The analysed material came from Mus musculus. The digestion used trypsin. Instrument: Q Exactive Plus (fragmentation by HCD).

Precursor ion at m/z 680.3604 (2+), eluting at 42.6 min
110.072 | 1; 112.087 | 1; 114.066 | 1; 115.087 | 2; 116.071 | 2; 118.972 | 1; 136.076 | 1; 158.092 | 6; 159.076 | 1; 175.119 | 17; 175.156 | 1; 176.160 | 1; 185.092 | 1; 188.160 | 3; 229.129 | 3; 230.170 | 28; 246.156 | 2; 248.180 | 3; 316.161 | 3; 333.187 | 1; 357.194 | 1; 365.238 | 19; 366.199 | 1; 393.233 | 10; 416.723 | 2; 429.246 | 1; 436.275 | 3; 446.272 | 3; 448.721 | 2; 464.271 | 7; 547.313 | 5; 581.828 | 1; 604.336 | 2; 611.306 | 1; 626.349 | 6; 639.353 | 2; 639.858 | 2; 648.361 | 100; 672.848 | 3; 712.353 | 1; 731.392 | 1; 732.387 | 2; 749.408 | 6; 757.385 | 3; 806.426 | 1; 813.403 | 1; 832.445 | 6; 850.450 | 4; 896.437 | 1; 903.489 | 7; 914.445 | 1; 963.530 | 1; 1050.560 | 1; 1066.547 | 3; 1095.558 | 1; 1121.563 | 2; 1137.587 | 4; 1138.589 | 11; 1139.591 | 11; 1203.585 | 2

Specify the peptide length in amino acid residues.
Number of residues: 10.

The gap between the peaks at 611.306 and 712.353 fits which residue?
The spacing of 101.047 matches threonine (T), whose residue mass is 101.048.

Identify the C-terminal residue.
R = arginine.

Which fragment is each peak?
y(1)	175.119
y(2)	246.156
y(3)	333.187
y(4)	446.272
y(5)	547.313
y(6)	648.361
y(7)	749.408
b(1)	393.233
b(2)	464.271
b(3)	611.306
b(4)	712.353
b(5)	813.403
b(6)	914.445
y(1)-NH3	158.092
y(2)-NH3	229.129
y(3)-NH3	316.161
y(4)-NH3	429.246
y(7)-NH3	732.387
y(8)-CH4SO	832.445
y(9)-CH4SO	903.489
b(6)-CH4SO	850.450
b(7)-CH4SO	963.530
b(8)-CH4SO	1050.560
a(1)	365.238
a(2)	436.275
int. SA	159.076
imm(R-NH3)	112.087
imm(Y)	136.076
intact tag	230.170

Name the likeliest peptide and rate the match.
[TMT6plex]-YAM[Oxidation]TTTLSAR
ID confidence: 0.99
Alternatives: n/a

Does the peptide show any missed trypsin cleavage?
No missed sites.